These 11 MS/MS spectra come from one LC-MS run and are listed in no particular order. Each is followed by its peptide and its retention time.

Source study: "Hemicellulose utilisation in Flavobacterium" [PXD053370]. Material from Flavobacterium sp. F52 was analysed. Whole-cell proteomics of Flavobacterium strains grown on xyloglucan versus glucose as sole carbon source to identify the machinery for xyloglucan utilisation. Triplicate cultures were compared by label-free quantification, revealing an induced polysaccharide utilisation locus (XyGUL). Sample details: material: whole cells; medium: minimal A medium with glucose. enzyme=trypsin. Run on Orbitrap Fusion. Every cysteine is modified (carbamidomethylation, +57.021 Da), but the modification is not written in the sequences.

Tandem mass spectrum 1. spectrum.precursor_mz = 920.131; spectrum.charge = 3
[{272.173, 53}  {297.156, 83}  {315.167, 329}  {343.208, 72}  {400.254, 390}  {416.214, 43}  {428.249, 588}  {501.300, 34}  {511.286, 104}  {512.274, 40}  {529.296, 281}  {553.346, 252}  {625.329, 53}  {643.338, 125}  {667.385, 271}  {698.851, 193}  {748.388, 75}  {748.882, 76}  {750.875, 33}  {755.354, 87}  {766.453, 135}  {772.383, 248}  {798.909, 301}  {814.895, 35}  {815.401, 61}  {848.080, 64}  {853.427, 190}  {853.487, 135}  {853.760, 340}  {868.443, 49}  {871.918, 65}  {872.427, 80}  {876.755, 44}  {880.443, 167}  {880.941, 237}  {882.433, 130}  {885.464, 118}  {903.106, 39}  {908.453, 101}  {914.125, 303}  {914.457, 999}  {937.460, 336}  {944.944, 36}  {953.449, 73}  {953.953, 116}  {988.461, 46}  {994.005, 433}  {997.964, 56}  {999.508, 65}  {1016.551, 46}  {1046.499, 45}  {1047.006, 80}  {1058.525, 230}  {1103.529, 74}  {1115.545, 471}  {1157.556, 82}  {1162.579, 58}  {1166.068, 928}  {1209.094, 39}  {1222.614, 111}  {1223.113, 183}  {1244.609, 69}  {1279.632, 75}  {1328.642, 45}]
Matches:
#1 LSNITNELNYTVHENYSVNPIAPR (prob. 99%)
Explained peaks: {"272.173": "y2", "343.208": "y3", "553.346": "y5", "667.385": "y6", "766.453": "y7", "853.487": "y8", "1016.551": "y9", "698.851": "y12²⁺", "748.388": "y13²⁺", "798.909": "y14²⁺", "880.443": "y15²⁺", "937.460": "y16²⁺", "994.005": "y17²⁺", "1058.525": "y18²⁺", "1115.545": "y19²⁺", "1166.068": "y20²⁺", "1222.614": "y21²⁺", "1279.632": "y22²⁺", "853.427": "y22³⁺", "882.433": "y23³⁺", "315.167": "b3", "428.249": "b4", "529.296": "b5", "643.338": "b6", "772.383": "b7", "885.464": "b8", "999.508": "b9", "1162.579": "b10", "814.895": "b14²⁺", "871.918": "b15²⁺", "953.449": "b16²⁺", "1046.499": "b18²⁺", "1103.529": "b19²⁺", "1157.556": "y20-NH3²⁺", "297.156": "b3-H2O", "511.286": "b5-H2O", "512.274": "b5-NH3", "625.329": "b6-H2O", "755.354": "b7-NH3", "868.443": "b8-NH3", "944.944": "b16-NH3²⁺", "988.461": "b17-NH3²⁺", "400.254": "a4", "501.300": "a5", "914.125": "p-H2O³⁺", "914.457": "p-NH3³⁺", "416.214": "internal SNIT", "815.401": "b14²⁺ M+1", "853.760": "y22³⁺ M+1", "872.427": "b15²⁺ M+1", "880.941": "y15²⁺ M+1", "953.953": "b16²⁺ M+1", "1047.006": "b18²⁺ M+1", "1223.113": "y21²⁺ M+1"}
RT: 38.1 min

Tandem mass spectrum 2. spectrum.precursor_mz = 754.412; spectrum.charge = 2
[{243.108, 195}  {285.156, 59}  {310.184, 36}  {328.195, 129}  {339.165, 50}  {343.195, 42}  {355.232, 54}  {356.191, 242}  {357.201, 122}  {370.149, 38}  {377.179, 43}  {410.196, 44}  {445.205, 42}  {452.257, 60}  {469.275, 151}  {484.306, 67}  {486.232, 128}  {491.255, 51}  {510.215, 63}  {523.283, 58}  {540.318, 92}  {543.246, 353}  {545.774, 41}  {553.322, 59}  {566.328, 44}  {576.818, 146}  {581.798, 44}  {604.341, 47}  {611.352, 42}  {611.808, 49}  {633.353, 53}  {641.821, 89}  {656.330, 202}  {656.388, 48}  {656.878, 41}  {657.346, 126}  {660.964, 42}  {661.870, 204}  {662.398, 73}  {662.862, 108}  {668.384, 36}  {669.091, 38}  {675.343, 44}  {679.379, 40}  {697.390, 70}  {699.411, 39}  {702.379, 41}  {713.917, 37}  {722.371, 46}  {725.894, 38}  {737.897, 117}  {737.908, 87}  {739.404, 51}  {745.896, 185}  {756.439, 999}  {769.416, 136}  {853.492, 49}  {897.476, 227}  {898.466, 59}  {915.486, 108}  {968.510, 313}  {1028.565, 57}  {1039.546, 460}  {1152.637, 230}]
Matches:
#1 NAGILAAQIIGSHDK (prob. 99%)
Explained peaks: {"486.232": "y4", "543.246": "y5", "656.330": "y6", "769.416": "y7", "897.476": "y8", "968.510": "y9", "1039.546": "y10", "1152.637": "y11", "576.818": "y11²⁺", "633.353": "y12²⁺", "661.870": "y13²⁺", "697.390": "y14²⁺", "243.108": "b3", "356.191": "b4", "469.275": "b5", "540.318": "b6", "611.352": "b7", "739.404": "b8", "339.165": "b4-NH3", "523.283": "b6-NH3", "722.371": "b8-NH3", "328.195": "a4", "745.896": "p-NH3²⁺", "355.232": "internal QII"}
RT: 31.7 min

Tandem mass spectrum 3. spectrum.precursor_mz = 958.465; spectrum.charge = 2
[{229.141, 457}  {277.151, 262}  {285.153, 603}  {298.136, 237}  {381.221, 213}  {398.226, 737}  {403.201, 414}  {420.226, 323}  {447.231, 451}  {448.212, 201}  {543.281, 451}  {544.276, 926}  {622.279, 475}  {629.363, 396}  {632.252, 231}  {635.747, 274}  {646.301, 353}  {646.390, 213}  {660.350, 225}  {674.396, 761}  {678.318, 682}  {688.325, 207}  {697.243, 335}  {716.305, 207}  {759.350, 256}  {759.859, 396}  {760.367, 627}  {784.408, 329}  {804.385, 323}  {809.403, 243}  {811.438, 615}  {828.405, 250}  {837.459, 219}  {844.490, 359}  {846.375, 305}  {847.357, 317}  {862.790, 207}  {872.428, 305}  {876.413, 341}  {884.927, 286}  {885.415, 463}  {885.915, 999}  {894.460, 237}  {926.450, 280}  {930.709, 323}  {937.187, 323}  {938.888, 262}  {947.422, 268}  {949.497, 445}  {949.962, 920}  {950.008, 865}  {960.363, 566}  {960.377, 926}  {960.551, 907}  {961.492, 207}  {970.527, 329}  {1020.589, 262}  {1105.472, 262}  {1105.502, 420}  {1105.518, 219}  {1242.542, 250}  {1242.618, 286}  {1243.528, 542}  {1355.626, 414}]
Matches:
#1 GNLLYIHGTGDDNVHYK (prob. 99%)
Explained peaks: {"447.231": "y3", "660.350": "y5", "947.422": "y8", "1105.502": "y10", "1242.542": "y11", "1355.626": "y12", "678.318": "y12²⁺", "759.859": "y13²⁺", "285.153": "b3", "674.396": "b6", "811.438": "b7", "885.415": "b16²⁺", "544.276": "b5-NH3", "876.413": "b16-H2O²⁺", "646.390": "a6", "949.962": "p-NH3²⁺", "760.367": "y13²⁺ M+1"}
RT: 24.3 min

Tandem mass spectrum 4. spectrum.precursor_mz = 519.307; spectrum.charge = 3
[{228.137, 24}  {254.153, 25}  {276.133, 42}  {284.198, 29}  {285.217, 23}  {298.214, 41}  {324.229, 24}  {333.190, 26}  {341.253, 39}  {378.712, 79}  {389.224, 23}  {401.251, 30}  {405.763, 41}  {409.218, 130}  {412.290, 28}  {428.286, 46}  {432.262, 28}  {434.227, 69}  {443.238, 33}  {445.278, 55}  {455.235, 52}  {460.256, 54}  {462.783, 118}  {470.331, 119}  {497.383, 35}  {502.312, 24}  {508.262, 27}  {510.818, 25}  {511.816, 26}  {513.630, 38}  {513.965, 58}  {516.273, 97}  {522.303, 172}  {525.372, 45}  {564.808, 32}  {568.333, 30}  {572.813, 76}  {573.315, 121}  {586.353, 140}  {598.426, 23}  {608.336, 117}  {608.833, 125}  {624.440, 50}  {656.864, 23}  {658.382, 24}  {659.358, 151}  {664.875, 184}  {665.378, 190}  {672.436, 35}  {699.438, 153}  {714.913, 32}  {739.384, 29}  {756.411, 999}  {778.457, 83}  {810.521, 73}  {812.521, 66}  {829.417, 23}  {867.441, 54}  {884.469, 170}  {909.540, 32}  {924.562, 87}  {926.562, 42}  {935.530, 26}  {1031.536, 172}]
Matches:
#1 KVLAIFQPHLFSR (prob. 99%)
Explained peaks: {"409.218": "y3", "522.303": "y4", "659.358": "y5", "756.411": "y6", "378.712": "y6²⁺", "884.469": "y7", "1031.536": "y8", "516.273": "y8²⁺", "572.813": "y9²⁺", "608.336": "y10²⁺", "664.875": "y11²⁺", "341.253": "b3", "412.290": "b4", "525.372": "b5", "672.436": "b6", "739.384": "y6-NH3", "867.441": "y7-NH3", "434.227": "y7-NH3²⁺", "324.229": "b3-NH3", "513.630": "p-NH3³⁺", "778.457": "p²⁺", "276.133": "internal FQ", "284.198": "internal VLA", "445.278": "internal LAIF", "460.256": "internal AIFQ", "513.965": "p-NH3³⁺ M+1", "608.833": "y10²⁺ M+1", "665.378": "y11²⁺ M+1"}
RT: 35.9 min

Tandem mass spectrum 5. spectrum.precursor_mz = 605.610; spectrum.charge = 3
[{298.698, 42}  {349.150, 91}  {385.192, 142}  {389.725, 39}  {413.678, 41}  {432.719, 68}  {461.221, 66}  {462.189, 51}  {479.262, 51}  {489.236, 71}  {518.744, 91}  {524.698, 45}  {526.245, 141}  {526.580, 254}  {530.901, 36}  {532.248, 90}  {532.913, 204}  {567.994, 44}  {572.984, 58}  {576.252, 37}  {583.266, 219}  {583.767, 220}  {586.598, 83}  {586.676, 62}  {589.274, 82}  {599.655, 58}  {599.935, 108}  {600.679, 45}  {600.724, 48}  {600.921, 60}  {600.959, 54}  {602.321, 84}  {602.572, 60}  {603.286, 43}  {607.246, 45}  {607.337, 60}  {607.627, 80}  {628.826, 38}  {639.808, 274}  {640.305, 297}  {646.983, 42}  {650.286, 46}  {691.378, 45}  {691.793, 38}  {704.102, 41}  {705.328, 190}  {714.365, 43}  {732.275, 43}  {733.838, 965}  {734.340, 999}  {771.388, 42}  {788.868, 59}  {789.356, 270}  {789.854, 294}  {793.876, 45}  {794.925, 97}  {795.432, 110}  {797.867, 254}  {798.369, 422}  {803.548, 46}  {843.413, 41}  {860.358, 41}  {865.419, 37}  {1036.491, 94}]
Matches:
#1 GYQGMIEGDFKEMGPR (prob. 99%)
Explained peaks: {"589.274": "y5", "432.719": "y7²⁺", "1036.491": "y9", "518.744": "y9²⁺", "583.266": "y10²⁺", "639.808": "y11²⁺", "705.328": "y12²⁺", "733.838": "y13²⁺", "797.867": "y14²⁺", "532.248": "y14³⁺", "586.598": "y15³⁺", "349.150": "b3", "788.868": "y14-H2O²⁺", "789.356": "y14-NH3²⁺", "599.935": "p-NH3³⁺", "583.767": "y10²⁺ M+1", "640.305": "y11²⁺ M+1", "734.340": "y13²⁺ M+1", "789.854": "y14-NH3²⁺ M+1", "798.369": "y14²⁺ M+1"}
RT: 32.4 min

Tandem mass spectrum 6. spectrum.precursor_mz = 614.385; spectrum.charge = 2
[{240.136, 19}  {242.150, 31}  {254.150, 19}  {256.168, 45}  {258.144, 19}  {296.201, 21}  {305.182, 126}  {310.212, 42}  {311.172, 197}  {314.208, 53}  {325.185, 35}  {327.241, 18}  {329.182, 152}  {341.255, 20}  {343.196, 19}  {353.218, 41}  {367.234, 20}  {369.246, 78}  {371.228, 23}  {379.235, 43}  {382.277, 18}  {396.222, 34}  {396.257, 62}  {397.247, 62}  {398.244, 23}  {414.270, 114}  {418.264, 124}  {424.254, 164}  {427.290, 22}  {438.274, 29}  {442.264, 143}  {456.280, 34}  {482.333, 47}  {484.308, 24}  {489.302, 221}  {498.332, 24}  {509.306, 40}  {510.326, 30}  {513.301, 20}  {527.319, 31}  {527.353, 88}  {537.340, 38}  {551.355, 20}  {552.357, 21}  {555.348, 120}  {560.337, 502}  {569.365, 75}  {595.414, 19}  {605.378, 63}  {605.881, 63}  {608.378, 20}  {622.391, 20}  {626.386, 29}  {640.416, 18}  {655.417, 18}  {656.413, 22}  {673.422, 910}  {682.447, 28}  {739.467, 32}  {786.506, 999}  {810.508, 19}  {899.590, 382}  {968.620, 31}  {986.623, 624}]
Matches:
#1 AGISLLIAALSAK (prob. 99%)
Explained peaks: {"305.182": "y3", "418.264": "y4", "489.302": "y5", "560.337": "y6", "673.422": "y7", "786.506": "y8", "899.590": "y9", "986.623": "y10", "242.150": "b3", "329.182": "b4", "442.264": "b5", "555.348": "b6", "739.467": "b8", "810.508": "b9", "655.417": "y7-H2O", "968.620": "y10-H2O", "311.172": "b4-H2O", "424.254": "b5-H2O", "537.340": "b6-H2O", "414.270": "a5", "527.353": "a6", "605.378": "p-H2O²⁺", "258.144": "internal GIS", "314.208": "internal ISL", "343.196": "internal AALS", "369.246": "internal LIAA", "371.228": "internal GISL", "427.290": "internal ISLL", "605.881": "p-H2O²⁺ M+1"}
RT: 44.9 min

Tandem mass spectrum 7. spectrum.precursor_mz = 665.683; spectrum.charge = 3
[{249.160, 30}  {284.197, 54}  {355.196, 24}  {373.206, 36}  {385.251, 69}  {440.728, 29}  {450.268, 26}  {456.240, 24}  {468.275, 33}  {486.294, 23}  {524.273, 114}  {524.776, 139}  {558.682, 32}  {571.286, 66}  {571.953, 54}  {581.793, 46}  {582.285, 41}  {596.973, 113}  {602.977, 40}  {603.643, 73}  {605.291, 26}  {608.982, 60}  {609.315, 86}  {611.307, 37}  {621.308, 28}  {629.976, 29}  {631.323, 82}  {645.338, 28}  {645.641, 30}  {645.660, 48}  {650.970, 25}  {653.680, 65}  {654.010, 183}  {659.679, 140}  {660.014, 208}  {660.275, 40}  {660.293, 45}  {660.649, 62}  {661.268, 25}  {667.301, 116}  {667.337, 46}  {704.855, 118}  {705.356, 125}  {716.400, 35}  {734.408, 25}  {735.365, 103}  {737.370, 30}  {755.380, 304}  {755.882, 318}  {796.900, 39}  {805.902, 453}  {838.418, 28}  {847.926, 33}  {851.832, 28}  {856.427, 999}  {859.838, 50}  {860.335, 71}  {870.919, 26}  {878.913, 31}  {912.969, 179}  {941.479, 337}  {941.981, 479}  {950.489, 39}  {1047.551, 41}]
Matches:
#1 LGITTTFVDPSKPENFTK (prob. 99%)
Explained peaks: {"735.365": "y6", "950.489": "y8", "1047.551": "y9", "524.273": "y9²⁺", "581.793": "y10²⁺", "631.323": "y11²⁺", "704.855": "y12²⁺", "755.380": "y13²⁺", "805.902": "y14²⁺", "856.427": "y15²⁺", "571.286": "y15³⁺", "912.969": "y16²⁺", "608.982": "y16³⁺", "941.479": "y17²⁺", "284.197": "b3", "385.251": "b4", "486.294": "b5", "734.408": "b7", "796.900": "y14-H2O²⁺", "847.926": "y15-NH3²⁺", "468.275": "b5-H2O", "716.400": "b7-H2O", "659.679": "p-H2O³⁺", "660.014": "p-NH3³⁺", "355.196": "internal KPE", "373.206": "internal GITT", "524.776": "y9²⁺ M+1", "609.315": "y16³⁺ M+1", "705.356": "y12²⁺ M+1", "755.882": "y13²⁺ M+1", "941.981": "y17²⁺ M+1"}
RT: 34.2 min

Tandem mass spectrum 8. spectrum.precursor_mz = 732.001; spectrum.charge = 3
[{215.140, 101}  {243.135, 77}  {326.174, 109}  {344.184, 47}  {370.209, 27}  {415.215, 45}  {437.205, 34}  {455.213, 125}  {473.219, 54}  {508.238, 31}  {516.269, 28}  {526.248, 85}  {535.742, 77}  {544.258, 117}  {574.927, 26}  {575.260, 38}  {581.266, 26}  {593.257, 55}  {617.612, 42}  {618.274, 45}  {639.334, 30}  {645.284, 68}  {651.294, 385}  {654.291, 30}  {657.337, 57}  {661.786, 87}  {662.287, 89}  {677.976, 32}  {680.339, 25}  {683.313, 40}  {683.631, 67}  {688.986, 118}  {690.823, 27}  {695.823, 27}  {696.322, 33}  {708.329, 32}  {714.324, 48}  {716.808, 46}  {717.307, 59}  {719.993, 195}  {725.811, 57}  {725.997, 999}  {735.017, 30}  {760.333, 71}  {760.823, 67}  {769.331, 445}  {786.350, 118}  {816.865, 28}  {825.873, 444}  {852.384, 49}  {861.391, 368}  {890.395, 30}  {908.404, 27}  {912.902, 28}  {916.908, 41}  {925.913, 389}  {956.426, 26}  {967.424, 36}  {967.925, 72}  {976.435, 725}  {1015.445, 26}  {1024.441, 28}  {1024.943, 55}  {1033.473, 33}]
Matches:
#1 ELTEALSQHDFHEQNMHK (prob. 99%)
Explained peaks: {"415.215": "y3", "786.350": "y6", "535.742": "y8²⁺", "593.257": "y9²⁺", "661.786": "y10²⁺", "725.811": "y11²⁺", "769.331": "y12²⁺", "825.873": "y13²⁺", "861.391": "y14²⁺", "925.913": "y15²⁺", "617.612": "y15³⁺", "976.435": "y16²⁺", "651.294": "y16³⁺", "688.986": "y17³⁺", "243.135": "b2", "344.184": "b3", "473.219": "b4", "544.258": "b5", "657.337": "b6", "890.395": "b15²⁺", "1024.441": "b17²⁺", "716.808": "y11-H2O²⁺", "717.307": "y11-NH3²⁺", "816.865": "y13-H2O²⁺", "852.384": "y14-H2O²⁺", "916.908": "y15-H2O²⁺", "967.424": "y16-H2O²⁺", "967.925": "y16-NH3²⁺", "326.174": "b3-H2O", "455.213": "b4-H2O", "526.248": "b5-H2O", "639.334": "b6-H2O", "695.823": "b12-H2O²⁺", "760.333": "b13-H2O²⁺", "760.823": "b13-NH3²⁺", "1015.445": "b17-H2O²⁺", "215.140": "a2", "725.997": "p-H2O³⁺", "662.287": "y10²⁺ M+1", "696.322": "b12-H2O²⁺ M+1", "1024.943": "b17²⁺ M+1"}
RT: 21.0 min

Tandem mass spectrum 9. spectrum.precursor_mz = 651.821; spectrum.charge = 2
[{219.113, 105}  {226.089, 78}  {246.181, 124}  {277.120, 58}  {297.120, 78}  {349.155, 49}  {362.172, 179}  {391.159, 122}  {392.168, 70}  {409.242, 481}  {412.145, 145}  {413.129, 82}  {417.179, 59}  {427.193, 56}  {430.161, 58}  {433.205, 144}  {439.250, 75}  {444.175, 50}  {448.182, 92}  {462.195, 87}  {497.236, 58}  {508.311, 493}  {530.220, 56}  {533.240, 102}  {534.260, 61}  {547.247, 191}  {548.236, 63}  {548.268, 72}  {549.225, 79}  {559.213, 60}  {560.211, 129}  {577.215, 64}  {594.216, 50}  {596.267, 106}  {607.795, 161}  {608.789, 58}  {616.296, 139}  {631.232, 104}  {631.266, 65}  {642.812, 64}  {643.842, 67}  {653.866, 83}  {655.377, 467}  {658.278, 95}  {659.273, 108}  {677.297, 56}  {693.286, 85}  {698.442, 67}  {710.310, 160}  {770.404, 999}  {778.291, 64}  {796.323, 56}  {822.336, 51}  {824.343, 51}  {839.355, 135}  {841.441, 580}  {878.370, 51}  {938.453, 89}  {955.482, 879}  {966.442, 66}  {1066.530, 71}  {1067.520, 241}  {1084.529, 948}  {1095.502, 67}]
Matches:
#1 AFENADFVYVK (prob. 99%)
Explained peaks: {"246.181": "y2", "409.242": "y3", "508.311": "y4", "655.377": "y5", "770.404": "y6", "841.441": "y7", "955.482": "y8", "1084.529": "y9", "616.296": "y10²⁺", "219.113": "b2", "462.195": "b4", "533.240": "b5", "938.453": "y8-NH3", "534.260": "y9-NH3²⁺", "607.795": "y10-NH3²⁺", "631.232": "b6-NH3", "778.291": "b7-NH3", "642.812": "p-H2O²⁺", "362.172": "internal DFV", "391.159": "internal FEN", "433.205": "internal ADFV", "448.182": "internal NADF"}
RT: 32.6 min

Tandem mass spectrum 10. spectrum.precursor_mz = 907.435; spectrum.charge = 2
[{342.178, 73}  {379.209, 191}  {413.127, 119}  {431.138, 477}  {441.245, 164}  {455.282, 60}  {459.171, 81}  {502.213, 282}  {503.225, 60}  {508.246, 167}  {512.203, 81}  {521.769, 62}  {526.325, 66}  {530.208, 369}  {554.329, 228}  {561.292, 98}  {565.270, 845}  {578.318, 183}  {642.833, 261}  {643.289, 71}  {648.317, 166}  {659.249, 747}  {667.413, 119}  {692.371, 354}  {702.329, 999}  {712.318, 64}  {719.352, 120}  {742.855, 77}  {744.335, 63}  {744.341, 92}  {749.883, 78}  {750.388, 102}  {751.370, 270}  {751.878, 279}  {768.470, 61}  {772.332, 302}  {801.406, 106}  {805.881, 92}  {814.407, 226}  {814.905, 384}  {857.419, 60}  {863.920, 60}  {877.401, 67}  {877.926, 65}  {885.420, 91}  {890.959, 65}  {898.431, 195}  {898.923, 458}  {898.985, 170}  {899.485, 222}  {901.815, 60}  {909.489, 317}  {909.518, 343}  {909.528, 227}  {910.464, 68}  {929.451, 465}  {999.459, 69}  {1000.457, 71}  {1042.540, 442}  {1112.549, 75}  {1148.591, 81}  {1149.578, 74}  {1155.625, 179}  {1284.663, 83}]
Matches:
#1 ADEDVEILNIHGEGFR (prob. 99%)
Explained peaks: {"379.209": "y3", "508.246": "y4", "565.270": "y5", "702.329": "y6", "929.451": "y8", "1042.540": "y9", "521.769": "y9²⁺", "1155.625": "y10", "578.318": "y10²⁺", "1284.663": "y11", "642.833": "y11²⁺", "692.371": "y12²⁺", "749.883": "y13²⁺", "814.407": "y14²⁺", "431.138": "b4", "530.208": "b5", "659.249": "b6", "772.332": "b7", "885.420": "b8", "999.459": "b9", "1112.549": "b10", "413.127": "b4-H2O", "512.203": "b5-H2O", "502.213": "a5", "744.341": "a7", "857.419": "a8", "898.431": "p-H2O²⁺", "898.923": "p-NH3²⁺", "455.282": "internal VEIL", "459.171": "internal DEDV", "750.388": "y13²⁺ M+1", "814.905": "y14²⁺ M+1", "1000.457": "b9 M+1"}
RT: 34.3 min

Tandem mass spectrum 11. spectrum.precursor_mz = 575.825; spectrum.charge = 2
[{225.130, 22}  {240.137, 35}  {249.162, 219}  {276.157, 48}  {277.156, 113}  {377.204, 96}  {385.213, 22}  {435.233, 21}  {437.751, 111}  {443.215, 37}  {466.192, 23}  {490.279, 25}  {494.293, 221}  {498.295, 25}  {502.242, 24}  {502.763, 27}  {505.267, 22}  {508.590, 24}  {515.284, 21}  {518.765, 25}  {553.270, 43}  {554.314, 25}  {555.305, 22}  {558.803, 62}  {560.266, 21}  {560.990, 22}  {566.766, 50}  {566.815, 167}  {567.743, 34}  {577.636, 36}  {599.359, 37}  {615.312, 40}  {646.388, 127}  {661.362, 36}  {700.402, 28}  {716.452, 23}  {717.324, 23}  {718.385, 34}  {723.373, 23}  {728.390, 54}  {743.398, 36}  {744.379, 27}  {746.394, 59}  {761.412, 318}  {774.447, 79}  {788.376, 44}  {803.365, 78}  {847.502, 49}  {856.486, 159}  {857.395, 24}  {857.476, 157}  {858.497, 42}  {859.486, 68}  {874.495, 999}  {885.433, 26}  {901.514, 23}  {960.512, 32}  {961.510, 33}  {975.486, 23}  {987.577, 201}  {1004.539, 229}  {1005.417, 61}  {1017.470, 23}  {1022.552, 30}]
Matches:
#1 YLLDRLTEK (prob. 99%)
Explained peaks: {"276.157": "y2", "377.204": "y3", "490.279": "y4", "646.388": "y5", "761.412": "y6", "874.495": "y7", "437.751": "y7²⁺", "987.577": "y8", "494.293": "y8²⁺", "277.156": "b2", "505.267": "b4", "661.362": "b5", "774.447": "b6", "1004.539": "b8", "743.398": "y6-H2O", "744.379": "y6-NH3", "856.486": "y7-H2O", "857.476": "b7-H2O", "249.162": "a2", "566.815": "p-H2O²⁺"}
RT: 27.2 min